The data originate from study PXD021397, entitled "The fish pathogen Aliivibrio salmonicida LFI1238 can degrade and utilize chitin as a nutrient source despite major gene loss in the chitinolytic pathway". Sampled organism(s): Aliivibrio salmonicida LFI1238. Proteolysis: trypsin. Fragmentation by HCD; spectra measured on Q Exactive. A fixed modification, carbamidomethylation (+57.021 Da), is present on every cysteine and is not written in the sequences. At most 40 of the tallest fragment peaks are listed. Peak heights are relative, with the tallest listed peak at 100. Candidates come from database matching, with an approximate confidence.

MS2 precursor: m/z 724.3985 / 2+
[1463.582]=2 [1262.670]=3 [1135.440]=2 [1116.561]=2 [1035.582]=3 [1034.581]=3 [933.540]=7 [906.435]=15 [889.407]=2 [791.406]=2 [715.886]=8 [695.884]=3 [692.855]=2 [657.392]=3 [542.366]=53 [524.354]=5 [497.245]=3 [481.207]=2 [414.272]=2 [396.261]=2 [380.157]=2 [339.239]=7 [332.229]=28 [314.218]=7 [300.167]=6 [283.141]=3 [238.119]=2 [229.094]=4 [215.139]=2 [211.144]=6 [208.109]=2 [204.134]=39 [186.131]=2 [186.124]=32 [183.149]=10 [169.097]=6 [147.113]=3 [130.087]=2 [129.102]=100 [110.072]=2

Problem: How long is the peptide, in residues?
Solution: 13 residues in total.

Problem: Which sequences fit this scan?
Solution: GKNNTYLDPIKGK
Probability: 99%

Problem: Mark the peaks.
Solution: y1-H2O at 129.102 | y1-NH3 at 130.087 | y1 at 147.113 | b2-NH3 at 169.097 | int PI-CO at 183.149 | b2 at 186.124 | y2 at 204.134 | int PI at 211.144 | int NN at 229.094 | b3-NH3 at 283.141 | b3 at 300.167 | y3-H2O at 314.218 | y3 at 332.229 | int PIK at 339.239 | int PIKG at 396.261 | b5-H2O at 497.245 | y5 at 542.366 | y6 at 657.392 | y12²⁺ at 695.884 | precursor-NH3²⁺ at 715.886 | b7 at 791.406 | b8-NH3 at 889.407 | b8 at 906.435 | y8 at 933.540 | y9 at 1034.581 | y9 M+1 at 1035.582 | b10 at 1116.561 | y11 at 1262.670

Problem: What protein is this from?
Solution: TonB-dependent iron-siderophore receptor (VSAL_I0137, B6EP95), residues 511 to 523.

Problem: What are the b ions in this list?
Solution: b2, b3, b7, b8 and b10.

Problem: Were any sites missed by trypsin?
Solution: Yes, 2: after K2 and K11.